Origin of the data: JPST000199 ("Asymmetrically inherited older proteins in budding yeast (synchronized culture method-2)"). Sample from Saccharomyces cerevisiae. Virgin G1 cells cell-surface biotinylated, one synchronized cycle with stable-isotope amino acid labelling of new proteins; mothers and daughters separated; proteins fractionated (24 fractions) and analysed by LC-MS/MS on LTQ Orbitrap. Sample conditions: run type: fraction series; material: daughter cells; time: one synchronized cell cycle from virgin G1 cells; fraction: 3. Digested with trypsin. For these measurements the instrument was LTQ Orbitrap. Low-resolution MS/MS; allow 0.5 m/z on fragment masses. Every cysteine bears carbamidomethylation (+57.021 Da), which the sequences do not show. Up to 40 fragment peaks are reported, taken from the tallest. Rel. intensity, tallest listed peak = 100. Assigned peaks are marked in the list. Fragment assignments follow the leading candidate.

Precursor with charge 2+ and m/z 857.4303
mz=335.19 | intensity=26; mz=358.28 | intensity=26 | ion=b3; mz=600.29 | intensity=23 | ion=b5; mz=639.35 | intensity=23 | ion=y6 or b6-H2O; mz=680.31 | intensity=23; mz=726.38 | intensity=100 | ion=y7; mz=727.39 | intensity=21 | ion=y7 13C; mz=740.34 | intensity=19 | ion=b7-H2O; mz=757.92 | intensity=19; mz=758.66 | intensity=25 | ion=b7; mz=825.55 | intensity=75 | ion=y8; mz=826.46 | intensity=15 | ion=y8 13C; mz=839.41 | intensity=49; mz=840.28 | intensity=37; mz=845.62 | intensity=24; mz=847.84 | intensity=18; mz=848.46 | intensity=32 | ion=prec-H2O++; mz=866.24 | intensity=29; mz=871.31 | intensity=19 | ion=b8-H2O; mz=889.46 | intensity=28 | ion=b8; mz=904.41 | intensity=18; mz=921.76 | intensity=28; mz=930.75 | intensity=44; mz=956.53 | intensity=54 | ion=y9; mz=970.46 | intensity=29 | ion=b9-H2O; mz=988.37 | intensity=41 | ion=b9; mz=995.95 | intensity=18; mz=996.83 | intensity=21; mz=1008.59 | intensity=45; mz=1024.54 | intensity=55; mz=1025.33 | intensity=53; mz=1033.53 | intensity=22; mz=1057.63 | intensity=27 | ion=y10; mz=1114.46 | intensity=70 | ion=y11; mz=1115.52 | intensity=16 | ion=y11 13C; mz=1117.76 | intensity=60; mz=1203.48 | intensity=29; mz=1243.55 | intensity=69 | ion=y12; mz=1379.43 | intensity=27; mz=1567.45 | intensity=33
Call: IEDIEGTMVSNLAGMK(+6) - almost certain, 99%
Modifications: a heavy SILAC label on K16 | Formula: C65[13C]6H122N18O26S2 | Monoisotopic mass: 1712.8420 Da | Bonds covered: 7 of 15 | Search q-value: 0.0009 | Protein match: Glucose-6-phosphate 1-epimerase (YMR099C, Q03161) | Position in protein: 164-179